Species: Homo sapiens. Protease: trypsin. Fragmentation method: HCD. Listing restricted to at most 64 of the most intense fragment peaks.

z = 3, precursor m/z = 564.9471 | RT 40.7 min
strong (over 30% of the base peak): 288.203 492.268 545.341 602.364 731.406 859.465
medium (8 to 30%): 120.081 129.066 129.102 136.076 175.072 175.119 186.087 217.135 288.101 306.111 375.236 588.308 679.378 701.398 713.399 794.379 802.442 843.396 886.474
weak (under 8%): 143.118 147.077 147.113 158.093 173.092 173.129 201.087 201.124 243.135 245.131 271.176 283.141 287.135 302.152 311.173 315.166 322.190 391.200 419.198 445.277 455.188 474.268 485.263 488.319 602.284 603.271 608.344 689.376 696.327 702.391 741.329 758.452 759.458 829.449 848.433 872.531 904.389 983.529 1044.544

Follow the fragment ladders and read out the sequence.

Precursor m/z = 564.9471, charge = 3+, neutral mass = 1691.819 Da.

y ladder from the C-terminus, baseline water + proton = 19.018:
y1 175.119: +156.101 = R
y2 288.203: +113.084 = L/I
y3 375.236: +87.033 = S
y4 488.319: +113.083 = L/I
y5 545.341: +57.022 = G
y6 602.364: +57.023 = G
y7 731.406: +129.042 = E
y8 802.442: +71.036 = A
y9 859.465: +57.023 = G
y11 1044.544: +185.079 = a gap that could be A + N, or G + Q
Beyond the last y ion, up to the whole peptide (MH+): 648.28 = a stretch that the mass alone does not identify

b fragments, read from the N-terminus, starting with one proton (1.007):
b2 175.072: +174.065 = tentatively S + S
b3 306.111: +131.039 = M
b4 419.198: +113.087 = L/I

Between the cleavages of b 419.198 and y 1044.544, by the precursor mass: 230.09 = a gap that could be E + T, or M + V

So far the sequence reads (174.065 Da)ML(230.09 Da)(185.079 Da)GAEGGLSLR, with masses in place of the unread parts. L stands for leucine or isoleucine, which have the same mass.

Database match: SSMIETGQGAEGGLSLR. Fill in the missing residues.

Gap 174.065 -> SS (174.064)
Gap 230.09 -> ET (230.090)
Gap 185.079 -> GQ (185.080)
The peptide's calculated mass is 1691.815 Da.

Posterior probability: 99%
Interpreted peaks:
129.066: int. GA
147.077: a2
158.093: y1-NH3
173.092: int. AE-CO
173.129: int. LS-CO
175.072: b2
175.119: y1
186.087: int. GQ
201.087: int. AE
201.124: int. LS
217.135: int. MI-CO
243.135: int. IE
245.131: int. MI
271.176: y2-NH3
287.135: int. TGQ
288.101: b3-H2O
288.203: y2
306.111: b3
315.166: int. GGLS
375.236: y3
391.200: a4
419.198: b4
485.263: y10-H2O++
488.319: y4
545.341: y5
602.364: y6
713.399: y7-H2O
731.406: y7
802.442: y8
859.465: y9
1044.544: y11